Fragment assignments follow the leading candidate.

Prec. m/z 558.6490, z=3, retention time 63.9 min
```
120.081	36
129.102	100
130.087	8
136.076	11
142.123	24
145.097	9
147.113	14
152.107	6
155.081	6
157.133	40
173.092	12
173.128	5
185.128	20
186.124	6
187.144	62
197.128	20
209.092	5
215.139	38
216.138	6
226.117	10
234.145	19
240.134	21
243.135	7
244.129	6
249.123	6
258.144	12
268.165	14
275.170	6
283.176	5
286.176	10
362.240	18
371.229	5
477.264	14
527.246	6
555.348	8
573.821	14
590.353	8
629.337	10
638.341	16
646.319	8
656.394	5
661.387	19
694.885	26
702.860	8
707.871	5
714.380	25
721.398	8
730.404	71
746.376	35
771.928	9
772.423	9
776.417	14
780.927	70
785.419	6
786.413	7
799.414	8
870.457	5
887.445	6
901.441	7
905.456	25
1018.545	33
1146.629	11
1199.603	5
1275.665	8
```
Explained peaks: 129.102 is y1-H2O; 130.087 is y1-NH3; 145.097 is int TA-CO; 147.113 is y1; 155.081 is int TA-H2O; 157.133 is int AL-CO; 173.092 is int TA; 185.128 is int AL; 187.144 is a2; 197.128 is b2-H2O; 215.139 is b2; 234.145 is y2; 240.134 is int EK-H2O; 243.135 is int LE; 244.129 is int DK; 258.144 is int EK; 268.165 is b3-H2O; 286.176 is b3; 362.240 is y3; 371.229 is int LEK; 477.264 is y4; 573.821 is y10 2+; 590.353 is y5; 629.337 is y11-H2O 2+; 638.341 is y11 2+; 656.394 is b6; 661.387 is y6; 694.885 is y12 2+; 721.398 is y13-H2O 2+; 730.404 is y13 2+; 771.928 is y14-H2O 2+; 772.423 is y14-H2O 2+ isotope; 776.417 is y7; 780.927 is y14 2+; 887.445 is y8-H2O; 905.456 is y8; 1018.545 is y9; 1146.629 is y10
Likeliest peptide: ITALEKLEDALDKSK
Match confidence: 99%
Modified residues: none; Molecular formula: C73H128N18O26; Theoretical neutral mass: 1672.9247 Da; Precursor error: +0.3 ppm; Order not fixed by the main ion series: none

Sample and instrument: Biological source: Mus musculus. Conditions of this sample: strain: NRAS-mutated mouse melanoma cells; material: cultured melanoma cells; medium: HAM F-12 with 10% fetal bovine serum; extract: anti-ARAF immunoprecipitation, on-bead tryptic digest. The proteins underwent trypsin digestion. MS/MS on Q Exactive HF-X, fragmentation by HCD.